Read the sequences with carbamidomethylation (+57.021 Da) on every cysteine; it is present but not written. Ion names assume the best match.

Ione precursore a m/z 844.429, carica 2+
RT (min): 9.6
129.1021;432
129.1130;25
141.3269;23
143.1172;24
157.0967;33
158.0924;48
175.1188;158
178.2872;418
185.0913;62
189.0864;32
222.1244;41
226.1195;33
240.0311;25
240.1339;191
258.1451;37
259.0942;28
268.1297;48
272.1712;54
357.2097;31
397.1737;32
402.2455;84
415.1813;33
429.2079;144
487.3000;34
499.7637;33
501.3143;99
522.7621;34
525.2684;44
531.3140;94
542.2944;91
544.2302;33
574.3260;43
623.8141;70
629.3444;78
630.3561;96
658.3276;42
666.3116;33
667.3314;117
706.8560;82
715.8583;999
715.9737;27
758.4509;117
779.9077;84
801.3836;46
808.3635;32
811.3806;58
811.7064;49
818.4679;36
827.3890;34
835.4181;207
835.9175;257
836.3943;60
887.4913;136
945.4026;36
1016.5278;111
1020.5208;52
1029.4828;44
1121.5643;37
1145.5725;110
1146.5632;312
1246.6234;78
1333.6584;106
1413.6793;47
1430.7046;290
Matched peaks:
- 129.10: VG-28 internal
- 129.11: Imm-R
- 157.10: VG internal
- 158.09: y1-17
- 175.12: y1
- 185.09: PS internal
- 189.09: ST internal
- 240.13: b2-18
- 258.15: b2
- 259.09: EE internal
- 357.21: KEV internal
- 402.25: y4
- 415.18: PSTE internal
- 499.76: y9-18(2+)
- 501.31: y5
- 525.27: b5-18
- 623.81: y11(2+)
- 630.36: y6
- 658.33: y12-18(2+)
- 667.33: y12(2+)
- 706.86: y13-18(2+)
- 715.86: y13(2+)
- 758.45: y7
- 779.91: y14(2+)
- 835.42: p-18(2+)
- 835.92: p-17(2+)
- 887.49: y8
- 1016.53: y9
- 1145.57: y10
- 1246.62: y11
- 1333.66: y12
- 1413.68: y13-17
- 1430.70: y13
Peptide matches:
1. EKPSTEEEKEVGGLR (99%)
Mods: none | Molecular formula: C70H118N20O28 | Matched intensity: 67% | Cleavages seen: 12 of 14 | Taxon: Mus musculus | Residues the ladder does not order: G12-L14

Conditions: organism=Mus musculus. Sample details: material: chromatoid body from testis; genotype: Smg6 germ-cell conditional knockout (Ngn3-Cre); extract: DDX4 immunoprecipitation (chromatoid body isolation). Peptides were produced with trypsin as the protease. Spectra were recorded on LTQ Orbitrap Elite using HCD fragmentation.